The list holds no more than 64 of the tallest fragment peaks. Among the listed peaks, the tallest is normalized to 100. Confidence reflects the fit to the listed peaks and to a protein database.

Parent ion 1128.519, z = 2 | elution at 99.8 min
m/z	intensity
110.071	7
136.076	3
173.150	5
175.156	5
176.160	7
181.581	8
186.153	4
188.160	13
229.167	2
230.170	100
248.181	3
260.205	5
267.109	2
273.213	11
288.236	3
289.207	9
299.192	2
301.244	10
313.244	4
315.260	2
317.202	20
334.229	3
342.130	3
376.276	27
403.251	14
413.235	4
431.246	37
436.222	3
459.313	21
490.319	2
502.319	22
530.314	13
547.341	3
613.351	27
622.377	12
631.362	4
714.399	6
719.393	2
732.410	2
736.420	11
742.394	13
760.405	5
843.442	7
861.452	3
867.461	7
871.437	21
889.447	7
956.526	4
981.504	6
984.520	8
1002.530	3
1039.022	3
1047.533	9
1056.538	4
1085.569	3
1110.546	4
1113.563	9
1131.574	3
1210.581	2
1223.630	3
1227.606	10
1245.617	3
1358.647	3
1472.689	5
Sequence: (+229.16)-SNVTEELENMNY(+79.97)M(+15.99)K(+229.16) (confidence 0.80); (+229.16)-SNVTEELENM(+15.99)NY(+79.97)MK(+229.16) (confidence 0.15)
The doubt is over which residue is modified.
Taxon: Plasmodium falciparum; Measured neutral mass: 2255.023 Da
Annotated peaks (top candidate): 136.076 is Y immonium | 230.170 is cleaved tag | 289.207 is a1 | 317.202 is b1 | 376.276 is y1 | 403.251 is a2 | 413.235 is b2-18 | 431.246 is b2 | 459.313 is y2-64 | 502.319 is a3 | 530.314 is b3 | 613.351 is b4-18 | 631.362 is b4 | 732.410 is a5 | 742.394 is b5-18 | 760.405 is b5 | 861.452 is a6 | 871.437 is b6-18 | 889.447 is b6 | 984.520 is b7-18 | 1002.530 is b7 | 1113.563 is b8-18 | 1131.574 is b8 | 1227.606 is b9-18 | 1245.617 is b9 | 1358.647 is b10-18 | 1472.689 is b11-18

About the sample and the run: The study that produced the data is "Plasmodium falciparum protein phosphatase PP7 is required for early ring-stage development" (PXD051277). This sample is of Plasmodium falciparum 3D7 origin. Enzyme used for proteolysis: trypsin. Peptides were fragmented with HCD and the spectra were recorded on Orbitrap Eclipse.